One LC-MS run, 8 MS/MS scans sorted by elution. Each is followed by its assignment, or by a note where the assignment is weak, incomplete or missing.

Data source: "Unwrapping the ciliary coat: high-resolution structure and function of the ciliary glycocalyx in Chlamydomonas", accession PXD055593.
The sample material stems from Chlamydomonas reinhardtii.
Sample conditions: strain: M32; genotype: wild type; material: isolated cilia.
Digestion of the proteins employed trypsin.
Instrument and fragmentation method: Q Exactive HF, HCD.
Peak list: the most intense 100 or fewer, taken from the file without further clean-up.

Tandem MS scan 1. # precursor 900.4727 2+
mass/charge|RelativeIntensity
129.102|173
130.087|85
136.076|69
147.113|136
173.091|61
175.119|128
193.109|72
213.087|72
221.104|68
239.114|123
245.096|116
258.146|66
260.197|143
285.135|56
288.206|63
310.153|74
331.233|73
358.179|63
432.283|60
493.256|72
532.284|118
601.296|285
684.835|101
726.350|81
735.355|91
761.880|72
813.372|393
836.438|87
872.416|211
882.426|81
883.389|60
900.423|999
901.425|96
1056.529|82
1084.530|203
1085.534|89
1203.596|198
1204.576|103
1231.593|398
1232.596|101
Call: ISERDPDSLAFHTALK
Match confidence: 99%
Explained intensity: 58%; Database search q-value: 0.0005; Neutral mass: 1798.931 Da; Residues the ladder does not order: I1-D5, P6-D7, S8-A10
Explained peaks:
1231.593 → b11
813.372 → b7
601.296 → b5
1084.530 → b10
1203.596 → a11
129.102 → y1-H2O
260.197 → y2
147.113 → y1
239.114 → int HT
684.835 → b12^2+
1232.596 → b11 M+1
735.355 → b13^2+
1085.534 → b10 M+1
130.087 → y1-NH3
1056.529 → a10
726.350 → b13-H2O^2+
310.153 → int HTA
331.233 → y3
761.880 → b14-H2O^2+
213.087 → int DP
221.104 → int HT-H2O
173.091 → int TA
432.283 → y4
883.389 → b8-NH3
285.135 → int FH

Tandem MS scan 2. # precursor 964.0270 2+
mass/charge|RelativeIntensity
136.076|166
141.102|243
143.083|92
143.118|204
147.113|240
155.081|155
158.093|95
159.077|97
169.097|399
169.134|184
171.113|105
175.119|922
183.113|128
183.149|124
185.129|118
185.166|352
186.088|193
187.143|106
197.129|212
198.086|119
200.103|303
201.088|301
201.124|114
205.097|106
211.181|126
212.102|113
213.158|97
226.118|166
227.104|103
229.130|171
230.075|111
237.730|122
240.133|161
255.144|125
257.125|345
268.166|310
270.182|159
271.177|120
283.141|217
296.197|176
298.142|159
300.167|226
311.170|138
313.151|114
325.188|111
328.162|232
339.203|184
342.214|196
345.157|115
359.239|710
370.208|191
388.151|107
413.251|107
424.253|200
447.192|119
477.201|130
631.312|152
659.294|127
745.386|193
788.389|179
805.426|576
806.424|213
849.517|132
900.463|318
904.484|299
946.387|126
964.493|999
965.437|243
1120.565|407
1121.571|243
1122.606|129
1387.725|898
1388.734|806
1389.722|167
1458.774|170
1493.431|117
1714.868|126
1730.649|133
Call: LVGAGAAPAVSEVPFSDALR
Match confidence: 90%
Explained intensity: 49%; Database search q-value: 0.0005; Taxon: Chlamydomonas reinhardtii; Neutral mass: 1926.039 Da; Residues the ladder does not order: L1-V2, A4-A6, P8-V10, S11-E12, P14-D17, A18-L19
Explained peaks:
175.119 → y1
1387.725 → y13
1388.734 → y13 M+1
359.239 → y3
805.426 → y7
1120.565 → y10
185.166 → a2
257.125 → int GAGA
268.166 → int PAV
200.103 → int AGA
904.484 → y8
1121.571 → y10 M+1
806.424 → y7 M+1
342.214 → y3-NH3
186.088 → int GAG
339.203 → int APAV
788.389 → y7-NH3
1458.774 → y14
240.133 → int AAP
270.182 → b3
631.312 → int PFSDAL
311.170 → int AAPA
1122.606 → b13
1714.868 → y18
271.177 → y2-NH3
213.158 → b2
158.093 → y1-NH3

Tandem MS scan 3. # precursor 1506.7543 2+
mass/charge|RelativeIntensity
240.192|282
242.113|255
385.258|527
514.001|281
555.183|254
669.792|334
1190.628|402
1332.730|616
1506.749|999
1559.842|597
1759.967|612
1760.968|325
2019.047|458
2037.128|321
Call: LSGDGTSGTFASGDTVNIAAANAATLTYPLR
Match confidence: 60%
Neutral mass: 3011.494 Da
Explained peaks:
1506.749 → parent^2+
1332.730 → y13
1759.967 → y17
1559.842 → y15
385.258 → y3
2019.047 → y20
1190.628 → y11
1760.968 → y17 M+1

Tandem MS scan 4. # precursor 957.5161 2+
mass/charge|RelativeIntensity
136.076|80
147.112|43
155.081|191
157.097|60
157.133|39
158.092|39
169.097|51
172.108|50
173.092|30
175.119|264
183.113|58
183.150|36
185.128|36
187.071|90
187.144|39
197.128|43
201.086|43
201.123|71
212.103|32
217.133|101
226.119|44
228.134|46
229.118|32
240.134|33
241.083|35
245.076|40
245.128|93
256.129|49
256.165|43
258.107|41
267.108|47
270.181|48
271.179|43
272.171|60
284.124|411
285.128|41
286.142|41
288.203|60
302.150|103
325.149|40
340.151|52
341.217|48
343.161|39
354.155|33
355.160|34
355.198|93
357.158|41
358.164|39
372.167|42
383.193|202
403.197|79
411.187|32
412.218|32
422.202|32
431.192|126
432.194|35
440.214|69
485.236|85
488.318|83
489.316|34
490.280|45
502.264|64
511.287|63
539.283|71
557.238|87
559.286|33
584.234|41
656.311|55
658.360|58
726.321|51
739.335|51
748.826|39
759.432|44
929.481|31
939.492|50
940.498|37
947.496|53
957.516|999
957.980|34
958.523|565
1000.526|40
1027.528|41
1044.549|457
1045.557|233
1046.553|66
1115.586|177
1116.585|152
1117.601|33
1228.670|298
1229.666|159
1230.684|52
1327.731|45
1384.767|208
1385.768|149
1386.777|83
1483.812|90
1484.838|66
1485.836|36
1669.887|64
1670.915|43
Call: FPGEVGVLAPGMAAEVTLR
Match confidence: 99%
Explained intensity: 61%; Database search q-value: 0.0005; Taxon: Chlamydomonas reinhardtii; Neutral mass: 1913.018 Da; Residues the ladder does not order: F1-P2, G11-M12, A13-E15, V16-T17
Explained peaks:
957.516 → parent^2+
1044.549 → y10
284.124 → int PGE
1228.670 → y12
175.119 → y1
1045.557 → y10 M+1
1384.767 → y14
383.193 → int PGEV
1115.586 → y11
1229.666 → y12 M+1
1116.585 → y11 M+1
1385.768 → y14 M+1
431.192 → b4
302.150 → b3
217.133 → a2
245.128 → b2
557.238 → int PGMAAE
488.318 → y4
1386.777 → y14 M+2
403.197 → a4
539.283 → int PGEVGV
440.214 → int PGEVG
1046.553 → y10 M+2
1669.887 → y17
288.203 → y2
947.496 → y9
341.217 → int GVLA
270.181 → int GVL
1327.731 → y13
226.119 → int APG
759.432 → y7
271.179 → y2-NH3
256.165 → int VGV
357.158 → int APGM
1027.528 → y10-NH3
285.128 → int PGE M+1
286.142 → int GEV
158.092 → y1-NH3
343.161 → int GEVG
432.194 → b4 M+1
929.481 → y9-H2O

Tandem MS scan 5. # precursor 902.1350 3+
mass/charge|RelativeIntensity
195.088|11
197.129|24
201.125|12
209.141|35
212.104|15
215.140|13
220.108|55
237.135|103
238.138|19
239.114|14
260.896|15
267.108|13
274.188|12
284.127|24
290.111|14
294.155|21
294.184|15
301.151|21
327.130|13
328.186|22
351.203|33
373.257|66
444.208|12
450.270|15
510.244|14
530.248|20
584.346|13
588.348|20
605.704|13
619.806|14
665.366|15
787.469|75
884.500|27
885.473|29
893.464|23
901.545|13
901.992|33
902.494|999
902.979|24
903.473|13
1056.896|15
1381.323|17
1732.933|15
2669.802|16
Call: VHGSYYALAGGSVHEALVDLTGGVGFK
Match confidence: 90%
Explained intensity: 17%; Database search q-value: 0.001; Taxon: Chlamydomonas reinhardtii; Neutral mass: 2703.383 Da; Residues the ladder does not order: V1-H2, S4-G10, G11-V18, D19-L20, T21-G23, F26-K27
Explained peaks:
237.135 → b2
209.141 → a2
351.203 → y3
893.464 → y9
328.186 → int LVD
294.155 → b3
301.151 → int GGSV
238.138 → b2 M+1
450.270 → y4
665.366 → y7
294.184 → y2
510.244 → b10^2+

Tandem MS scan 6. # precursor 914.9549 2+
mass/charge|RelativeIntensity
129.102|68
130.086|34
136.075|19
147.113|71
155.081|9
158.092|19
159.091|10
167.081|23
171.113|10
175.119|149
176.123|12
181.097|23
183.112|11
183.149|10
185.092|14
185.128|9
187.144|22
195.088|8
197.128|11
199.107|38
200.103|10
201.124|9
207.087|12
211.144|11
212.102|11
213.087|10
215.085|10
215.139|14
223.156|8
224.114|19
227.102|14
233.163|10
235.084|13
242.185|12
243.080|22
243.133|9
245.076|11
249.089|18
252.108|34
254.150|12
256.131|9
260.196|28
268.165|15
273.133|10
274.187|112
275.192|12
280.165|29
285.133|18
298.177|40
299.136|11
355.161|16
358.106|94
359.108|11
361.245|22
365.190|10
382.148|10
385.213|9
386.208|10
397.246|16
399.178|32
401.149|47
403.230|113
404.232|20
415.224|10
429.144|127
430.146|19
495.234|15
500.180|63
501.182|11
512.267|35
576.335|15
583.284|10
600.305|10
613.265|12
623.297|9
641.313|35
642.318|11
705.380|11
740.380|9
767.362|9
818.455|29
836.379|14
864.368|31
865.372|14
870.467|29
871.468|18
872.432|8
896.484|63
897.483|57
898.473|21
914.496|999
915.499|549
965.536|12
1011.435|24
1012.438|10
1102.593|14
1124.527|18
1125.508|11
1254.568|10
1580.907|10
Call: (-17.03)-QMDAAINHFIESGATLK
Match confidence: 99%
Explained intensity: 23%; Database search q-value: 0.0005; Taxon: Chlamydomonas reinhardtii; Neutral mass: 1827.895 Da; Residues the ladder does not order: Q1-M2, S12-A14
Explained peaks:
429.144 → b4
358.106 → b3
147.113 → y1
129.102 → y1-H2O
500.180 → b5
401.149 → a4
130.086 → y1-NH3
399.178 → int NHF
864.368 → b8
818.455 → y8
260.196 → y2
1011.435 → b9
361.245 → y3
243.080 → b2
430.146 → b4 M+1
1124.527 → b10
576.335 → y6
865.372 → b8 M+1
1102.593 → y10
613.265 → b6
242.185 → y2-H2O
965.536 → y9
501.182 → b5 M+1
359.108 → b3 M+1
705.380 → y7
1012.438 → b9 M+1
215.085 → a2
600.305 → y11-NH3^2+
365.190 → int INH

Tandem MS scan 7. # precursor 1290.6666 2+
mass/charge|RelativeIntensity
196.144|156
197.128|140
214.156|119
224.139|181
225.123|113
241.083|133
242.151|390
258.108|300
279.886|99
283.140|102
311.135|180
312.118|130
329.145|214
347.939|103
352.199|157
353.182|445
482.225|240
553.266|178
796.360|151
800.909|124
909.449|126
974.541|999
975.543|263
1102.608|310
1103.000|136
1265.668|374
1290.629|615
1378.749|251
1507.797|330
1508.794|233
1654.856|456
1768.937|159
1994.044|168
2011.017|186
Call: QLQEAQDLFELYQPGYLQLQR
Match confidence: 90%
Explained intensity: 76%; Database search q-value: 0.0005; Neutral mass: 2579.319 Da; Residues the ladder does not order: Q1-L2, Q3-A5, Q6-L8, P14-R21
Explained peaks:
974.541 → y8
1654.856 → y13
353.182 → b3-NH3
242.151 → b2
1265.668 → y10
1507.797 → y12
1102.608 → y9
258.108 → int QE
975.543 → y8 M+1
1378.749 → y11
482.225 → b4-NH3
1508.794 → y12 M+1
329.145 → int QEA
2011.017 → y16
224.139 → b2-H2O
311.135 → int QEA-H2O
553.266 → b5-NH3
352.199 → b3-H2O
796.360 → b7-NH3
909.449 → b8-NH3
214.156 → a2
225.123 → b2-NH3
283.140 → int QPG

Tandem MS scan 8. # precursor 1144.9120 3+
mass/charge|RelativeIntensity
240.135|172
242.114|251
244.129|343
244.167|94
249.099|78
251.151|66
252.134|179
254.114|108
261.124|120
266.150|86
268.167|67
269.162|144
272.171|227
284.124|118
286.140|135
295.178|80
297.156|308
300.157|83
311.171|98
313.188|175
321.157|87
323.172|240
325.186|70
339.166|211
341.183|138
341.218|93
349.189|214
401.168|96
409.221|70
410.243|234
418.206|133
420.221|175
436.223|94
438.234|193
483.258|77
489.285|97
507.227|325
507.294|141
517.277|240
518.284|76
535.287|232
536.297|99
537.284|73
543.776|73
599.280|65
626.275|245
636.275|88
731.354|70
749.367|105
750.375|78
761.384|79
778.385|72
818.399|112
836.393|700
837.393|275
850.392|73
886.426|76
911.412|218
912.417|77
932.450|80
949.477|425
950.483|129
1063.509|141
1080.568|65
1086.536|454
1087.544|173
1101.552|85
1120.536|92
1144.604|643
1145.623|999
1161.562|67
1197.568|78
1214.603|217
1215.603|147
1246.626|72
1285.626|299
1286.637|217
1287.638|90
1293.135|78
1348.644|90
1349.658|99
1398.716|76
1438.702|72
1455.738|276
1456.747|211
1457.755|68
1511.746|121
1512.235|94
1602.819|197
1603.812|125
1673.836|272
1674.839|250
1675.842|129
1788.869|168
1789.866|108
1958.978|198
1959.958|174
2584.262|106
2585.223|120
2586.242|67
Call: AATAPPPGSVPEGGGLDGLDAFGLAQHISLESMNR
Match confidence: 99%
Explained intensity: 59%; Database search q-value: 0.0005; Taxon: Chlamydomonas reinhardtii; Neutral mass: 3431.714 Da; Residues the ladder does not order: A1-T3, A4-V10, P11-G15, L16-D17, G18-L19, S32-R35
Explained peaks:
836.393 → y7
1086.536 → y9
949.477 → y8
244.129 → b3
507.227 → y4
297.156 → b4-H2O
1285.626 → y11
1455.738 → y13
837.393 → y7 M+1
1673.836 → y15
242.114 → int PGS
1674.839 → y15 M+1
535.287 → int PPPGSV
1214.603 → y10
1286.637 → y11 M+1
349.189 → int PPPG
339.166 → int PPGS
1456.747 → y13 M+1
1958.978 → y18
1602.819 → y14
438.234 → int PPGSV
252.134 → int PPG
313.188 → int LAQ
1959.958 → b22-H2O
1087.544 → y9 M+1
1788.869 → y16
1215.603 → y10 M+1
341.183 → int ATAP
286.140 → int GLD
1675.842 → y15 M+2
950.483 → y8 M+1
1603.812 → y14 M+1
284.124 → int PEG
818.399 → y7-H2O
1789.866 → y16 M+1
2584.262 → y25
749.367 → y6
401.168 → int DGLD
1287.638 → y11 M+2
636.275 → y5
266.150 → int APP
300.157 → int LDA
932.450 → y8-NH3
1197.568 → y10-NH3
750.375 → y6 M+1
1398.716 → y12
886.426 → y16-NH3^2+
543.776 → y9^2+
1246.626 → b15
1438.702 → y13-NH3
731.354 → y6-H2O
1457.755 → y13 M+2
251.151 → int HI
599.280 → y10-NH3^2+